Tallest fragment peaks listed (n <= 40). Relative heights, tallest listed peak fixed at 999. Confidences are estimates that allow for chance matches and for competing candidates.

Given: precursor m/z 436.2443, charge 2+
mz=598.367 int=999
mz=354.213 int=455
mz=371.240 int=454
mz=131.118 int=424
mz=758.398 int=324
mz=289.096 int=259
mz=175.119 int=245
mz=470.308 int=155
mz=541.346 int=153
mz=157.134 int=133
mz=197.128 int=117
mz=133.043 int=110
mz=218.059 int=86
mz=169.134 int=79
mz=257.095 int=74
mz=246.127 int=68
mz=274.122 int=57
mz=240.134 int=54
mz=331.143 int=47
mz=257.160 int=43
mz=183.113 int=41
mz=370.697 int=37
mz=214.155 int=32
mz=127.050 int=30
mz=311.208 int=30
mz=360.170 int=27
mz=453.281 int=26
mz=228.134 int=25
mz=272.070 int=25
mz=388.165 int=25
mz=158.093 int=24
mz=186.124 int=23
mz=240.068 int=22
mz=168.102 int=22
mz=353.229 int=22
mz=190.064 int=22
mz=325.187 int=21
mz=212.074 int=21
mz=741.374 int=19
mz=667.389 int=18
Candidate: LC[Carbamidomethyl]GAVPVR - very strong
Chemical formula: C37H66N12O10S
Calculated monoisotopic mass: 870.4746 Da
Precursor mass error: -0.6 ppm
Backbone bonds with an ion: 6 of 7
Precursor neutral mass: 870.474 Da
Peak identities:
133.04	imm C(cam)
158.09	y1-NH3
169.13	int. VP-CO
175.12	y1
190.06	int. C[Carbamidomethyl]G-CO
197.13	int. VP
218.06	int. C[Carbamidomethyl]G
228.13	int. GAV
246.13	a2
257.16	y2-NH3
274.12	b2
289.10	int. C[Carbamidomethyl]GA
325.19	int. GAVP
331.14	b3
353.23	y3-H2O
354.21	y3-NH3
371.24	y3
388.17	int. C[Carbamidomethyl]GAV
453.28	y4-NH3
470.31	y4
541.35	y5
598.37	y6
741.37	y7-NH3
758.40	y7

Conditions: Conditions of this sample: run type: standard. Acquired with HCD fragmentation. These are synthetic peptides, not a digest.